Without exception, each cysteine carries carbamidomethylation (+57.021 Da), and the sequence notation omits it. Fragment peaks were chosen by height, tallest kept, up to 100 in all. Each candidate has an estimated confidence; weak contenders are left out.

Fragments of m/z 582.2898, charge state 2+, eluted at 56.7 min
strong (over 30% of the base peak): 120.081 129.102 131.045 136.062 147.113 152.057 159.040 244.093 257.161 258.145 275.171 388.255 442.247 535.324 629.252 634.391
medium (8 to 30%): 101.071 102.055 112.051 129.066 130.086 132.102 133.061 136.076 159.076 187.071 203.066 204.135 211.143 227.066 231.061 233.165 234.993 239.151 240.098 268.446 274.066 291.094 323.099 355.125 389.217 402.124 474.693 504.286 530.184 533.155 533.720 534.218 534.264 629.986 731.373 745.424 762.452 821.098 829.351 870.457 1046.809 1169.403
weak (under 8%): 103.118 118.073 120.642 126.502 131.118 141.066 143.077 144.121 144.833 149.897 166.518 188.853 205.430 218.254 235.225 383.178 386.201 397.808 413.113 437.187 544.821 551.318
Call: [+43.0058]-DDQQVFIQK - very high, 99%
PTMs: carbamylation on the N-terminus
Elemental formula: C50H78N14O18
Calculated monoisotopic mass: 1162.5619 Da
Error: +2.7 ppm
Explained intensity: 53%
Order taken from the database: none
Peak identities: {"120.08": "immonium F", "258.15": "y2-NH3", "535.32": "y4", "147.11": "y1", "159.04": "b1", "129.10": "y1-H2O", "634.39": "y5", "275.17": "y2", "388.26": "y3", "244.09": "int. DQ", "257.16": "y2-H2O", "629.25": "b5", "131.05": "a1", "130.09": "y1-NH3", "530.18": "b4", "274.07": "b2", "402.12": "b3", "762.45": "y6", "389.22": "int. FIQ", "745.42": "y6-NH3", "101.07": "immonium Q"}

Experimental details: The origin of the sample is Homo sapiens. Sample conditions: method: Q Exactive. The protease here was trypsin. The experiment used HCD for fragmentation.